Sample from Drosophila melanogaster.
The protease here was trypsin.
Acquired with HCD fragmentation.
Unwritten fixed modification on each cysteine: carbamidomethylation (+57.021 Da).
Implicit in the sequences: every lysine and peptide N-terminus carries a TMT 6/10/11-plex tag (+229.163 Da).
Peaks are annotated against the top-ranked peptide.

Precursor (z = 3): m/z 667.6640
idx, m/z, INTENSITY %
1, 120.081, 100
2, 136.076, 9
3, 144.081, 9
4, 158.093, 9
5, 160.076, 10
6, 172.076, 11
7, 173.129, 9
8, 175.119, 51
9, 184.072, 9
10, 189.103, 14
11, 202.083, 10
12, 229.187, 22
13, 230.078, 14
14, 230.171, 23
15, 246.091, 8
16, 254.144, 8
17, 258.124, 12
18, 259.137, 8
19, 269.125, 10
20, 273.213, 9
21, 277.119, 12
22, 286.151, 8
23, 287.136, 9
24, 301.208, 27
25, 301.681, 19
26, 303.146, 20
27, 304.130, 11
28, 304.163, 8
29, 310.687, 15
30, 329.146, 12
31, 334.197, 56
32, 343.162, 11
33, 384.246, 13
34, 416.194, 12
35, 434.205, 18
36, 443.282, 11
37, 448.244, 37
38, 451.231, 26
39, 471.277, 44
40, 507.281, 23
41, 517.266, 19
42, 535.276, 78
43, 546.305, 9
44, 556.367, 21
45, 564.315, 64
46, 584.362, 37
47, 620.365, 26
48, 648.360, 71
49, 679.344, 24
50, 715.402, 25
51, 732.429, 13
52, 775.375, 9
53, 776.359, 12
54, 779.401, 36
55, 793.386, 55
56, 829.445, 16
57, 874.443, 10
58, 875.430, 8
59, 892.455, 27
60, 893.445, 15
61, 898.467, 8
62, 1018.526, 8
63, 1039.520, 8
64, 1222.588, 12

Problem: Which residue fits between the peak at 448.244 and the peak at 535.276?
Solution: A residue mass of 87.032, that of serine (S), matches the observed gap of 87.032.

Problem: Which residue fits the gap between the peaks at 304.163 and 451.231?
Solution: The residue matching the gap of 147.068 is phenylalanine (F), residue mass 147.068.

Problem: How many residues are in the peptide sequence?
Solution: 15 residues in total.

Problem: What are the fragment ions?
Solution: {"120.081": "imm(F)", "158.093": "y_1-NH3", "175.119": "y_1", "184.072": "NS(-18.01) internal", "202.083": "ND-CO internal", "230.078": "ND internal", "230.171": "intact tag", "246.091": "MN internal", "273.213": "a_1", "277.119": "FE internal", "286.151": "y_2-H2O", "287.136": "y_2-NH3", "301.208": "b_1", "304.163": "y_2", "329.146": "VND internal", "343.162": "NDI internal", "384.246": "b_2-CH4SO", "434.205": "y_3-NH3", "448.244": "b_2", "451.231": "y_3", "471.277": "b_3-CH4SO", "507.281": "a_3", "517.266": "b_3-H2O", "535.276": "b_3", "546.305": "y_4-H2O", "564.315": "y_4", "584.362": "b_4-CH4SO", "620.365": "a_4", "648.360": "b_4", "679.344": "y_5", "715.402": "b_5-CH4SO", "775.375": "y_6-H2O", "776.359": "y_6-NH3", "779.401": "b_5", "793.386": "y_6", "829.445": "b_6-CH4SO", "874.443": "y_7-H2O", "875.430": "b_6-H2O", "892.455": "y_7", "893.445": "b_6", "898.467": "b_7-CH4SO", "1039.520": "y_8", "1222.588": "y_10"}

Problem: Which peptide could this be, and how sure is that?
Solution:
1) AM(+15.99)SIMNS(-18.01)FVNDIFER (90%)